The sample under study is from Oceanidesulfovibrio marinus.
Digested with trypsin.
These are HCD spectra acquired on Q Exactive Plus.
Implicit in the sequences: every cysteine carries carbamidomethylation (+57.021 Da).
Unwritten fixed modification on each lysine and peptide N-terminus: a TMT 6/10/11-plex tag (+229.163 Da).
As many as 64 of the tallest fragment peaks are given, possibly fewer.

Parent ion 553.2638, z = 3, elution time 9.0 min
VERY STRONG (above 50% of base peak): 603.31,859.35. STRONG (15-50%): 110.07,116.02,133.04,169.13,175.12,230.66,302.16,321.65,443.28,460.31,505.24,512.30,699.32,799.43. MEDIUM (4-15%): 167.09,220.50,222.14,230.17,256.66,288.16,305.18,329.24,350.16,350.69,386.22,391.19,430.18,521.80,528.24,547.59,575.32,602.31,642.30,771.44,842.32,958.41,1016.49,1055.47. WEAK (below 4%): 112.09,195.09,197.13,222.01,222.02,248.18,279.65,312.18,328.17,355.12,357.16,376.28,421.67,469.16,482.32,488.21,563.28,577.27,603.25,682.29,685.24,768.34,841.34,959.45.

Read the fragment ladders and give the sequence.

For precursor m/z 553.2638 and charge 3+: neutral mass 1656.770 Da.

y series, read from the C-terminus, starting from water plus a proton (19.018):
y1 175.12: +156.10 = R
y3 391.19: +216.07 = possibly D + T, or E + S (order not shown)
y4 505.24: +114.05 = N
y5 642.30: +137.06 = H
y6 699.32: +57.02 = G
y7 859.35: +160.03 = C(+57.02)
y8 958.41: +99.06 = V
y9 1055.47: +97.06 = P
Between the last y ion and the whole peptide (MH+): 602.31 = an open gap

Series: b; read from: N-terminus; start: a proton (1.007):
b1 329.24: +328.23 = V with the terminal +229.16
b2 443.28: +114.04 = N
b3 603.31: +160.03 = C(+57.02)
b5 799.43: +196.12 = possibly P + V (order not shown)
b7 1016.49: +217.06 = possibly C(+57.02) + G (order not shown)

Result: VNCPVCGHN[gap 216.07]R, incomplete where a mass is shown.

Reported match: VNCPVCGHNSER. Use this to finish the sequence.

- SE: calculated 216.075, observed 216.07
Whole peptide: calculated 1656.766 Da, measured 1656.770.

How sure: very strong, 99%
Ions assigned:
m/z 175.12: y1+ +R
m/z 391.19: y3+ +SE
m/z 505.24: y4+ +N
m/z 642.30: y5+ +H
m/z 321.65: y5++
m/z 699.32: y6+ +G
m/z 350.16: y6++
m/z 859.35: y7+ +C
m/z 430.18: y7++
m/z 958.41: y8+ +V
m/z 1055.47: y9+ +P
m/z 528.24: y9++
m/z 329.24: b1+ +V
m/z 443.28: b2+ +N
m/z 603.31: b3+ +C
m/z 799.43: b5+ +PV
m/z 1016.49: b7+ +CG
m/z 577.27: b8++ +H
m/z 488.21: y4-NH3+
m/z 682.29: y6-NH3+
m/z 841.34: y7-H2O+
m/z 842.32: y7-NH3+
m/z 421.67: y7-NH3++
m/z 575.32: a3+
m/z 771.44: a5+
m/z 547.59: precursor-NH3+++
m/z 167.09: int. GH-CO
m/z 169.13: int. PV-CO
m/z 195.09: int. GH
m/z 197.13: int. PV
m/z 355.12: int. CGH
m/z 357.16: int. CPV
m/z 469.16: int. CGHN
m/z 110.07: Imm-H
m/z 112.09: Imm-R-NH3
m/z 133.04: Imm-C(cam)
m/z 230.17: intact tag